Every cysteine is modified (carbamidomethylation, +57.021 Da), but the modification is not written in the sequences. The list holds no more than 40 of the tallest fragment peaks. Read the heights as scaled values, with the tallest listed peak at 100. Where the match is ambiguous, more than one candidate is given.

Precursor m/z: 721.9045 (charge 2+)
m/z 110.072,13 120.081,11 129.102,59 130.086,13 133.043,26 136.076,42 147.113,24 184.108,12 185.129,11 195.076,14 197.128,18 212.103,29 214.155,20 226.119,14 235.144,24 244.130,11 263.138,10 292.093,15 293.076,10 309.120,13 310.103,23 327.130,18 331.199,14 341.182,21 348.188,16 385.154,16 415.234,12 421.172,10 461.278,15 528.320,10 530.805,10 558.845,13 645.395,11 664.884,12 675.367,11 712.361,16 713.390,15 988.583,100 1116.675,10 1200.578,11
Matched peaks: {"y1 +K": 147.113, "y4 +GGS": 348.188, "y5 +L": 461.278, "y7 +AI": 645.395, "y10 +PFV": 988.583, "y11 +K": 1116.675, "y11++": 558.845, "y13++ +PD": 664.884, "b2 +NP": 212.103, "b3 +D": 327.130, "y1-H2O": 129.102, "y1-NH3": 130.086, "b2-NH3": 195.076, "b3-H2O": 309.120, "b3-NH3": 310.103, "a2": 184.108, "precursor-NH3++": 713.390, "int AI": 185.129, "int DK": 244.130, "int PDK": 341.182, "int PFVA": 415.234, "int PFVAI": 528.320, "F immonium": 120.081}
Best candidate: NPDKPFVAILGGSK 99%
Modified residues: none; Elemental formula: C66H107N17O19; Error: +1.1 ppm; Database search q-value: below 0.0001; Stretches of unproven order: P5-V7, A8-I9, G11-S13

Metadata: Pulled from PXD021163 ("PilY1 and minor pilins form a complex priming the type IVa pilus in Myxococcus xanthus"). Species sampled: Myxococcus xanthus DK 1622. Conditions of this sample: strain: DK1622 derivative. The proteins had been digested by trypsin. The mass spectrometer was Q Exactive.